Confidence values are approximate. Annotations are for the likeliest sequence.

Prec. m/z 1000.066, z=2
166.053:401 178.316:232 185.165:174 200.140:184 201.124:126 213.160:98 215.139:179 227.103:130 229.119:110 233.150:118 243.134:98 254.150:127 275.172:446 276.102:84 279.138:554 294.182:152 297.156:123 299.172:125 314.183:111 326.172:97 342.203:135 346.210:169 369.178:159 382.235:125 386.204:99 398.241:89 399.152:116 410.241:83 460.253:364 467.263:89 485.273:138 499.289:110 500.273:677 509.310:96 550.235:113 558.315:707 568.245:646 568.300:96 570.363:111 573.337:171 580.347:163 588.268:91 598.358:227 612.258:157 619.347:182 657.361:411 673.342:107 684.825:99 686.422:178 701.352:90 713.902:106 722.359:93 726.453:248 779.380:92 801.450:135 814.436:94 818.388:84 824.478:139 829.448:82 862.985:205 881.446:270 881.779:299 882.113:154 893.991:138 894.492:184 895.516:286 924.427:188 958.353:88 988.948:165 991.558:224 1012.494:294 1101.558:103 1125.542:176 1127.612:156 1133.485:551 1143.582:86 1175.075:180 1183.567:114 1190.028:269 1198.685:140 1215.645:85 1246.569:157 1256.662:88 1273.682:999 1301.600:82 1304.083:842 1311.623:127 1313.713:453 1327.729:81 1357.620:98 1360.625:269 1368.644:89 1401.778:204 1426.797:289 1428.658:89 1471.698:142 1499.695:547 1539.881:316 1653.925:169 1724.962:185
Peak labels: 275.17 y2 +KQ | 346.21 y3 +A | 460.25 y4 +N | 573.34 y5 +I | 686.42 y6 +I | 801.45 y7 +D | 1273.68 y11 | 1401.78 y12 +K | 893.99 y17(2+) | 213.16 b2 +LV | 398.24 b5 +GGA | 485.27 b6 +S | 598.36 b7 +L | 726.45 b8 +K | 1198.69 b12 | 1313.71 b13 +D | 657.36 b13(2+) | 1426.80 b14 +I | 713.90 b14(2+) | 1539.88 b15 +I | 1653.93 b16 +N | 1724.96 b17 +A | 862.99 b17(2+) | 1256.66 y11-17 | 467.26 b6-18 | 580.35 b7-18 | 185.17 a2 | 570.36 a7 | 991.56 p-17(2+) | 299.17 int INA | 314.18 int NAK | 342.20 int DII | 588.27 int PEFVD | 701.35 int PEFVDI | 894.49 y17(2+) M+1
Peptide matches:
  LVGGASLKPEFVDIINAKQ: secure, 99%
Monoisotopic mass: 1998.1150 Da
Backbone bonds with an ion: 11 of 18
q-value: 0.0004
From protein: Triosephosphate isomerase (TPI1, P60174)
Protein positions: 231-249
Order not fixed by the main ion series: L1-V2, G3-A5, P9-V12, K18-Q19

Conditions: Derived from Homo sapiens. Sample conditions: method: Orbitrap Fusion Lumos, chymotrypsin digest, EThcD. Proteins were proteolysed with chymotrypsin. Fragmentation type: HCD.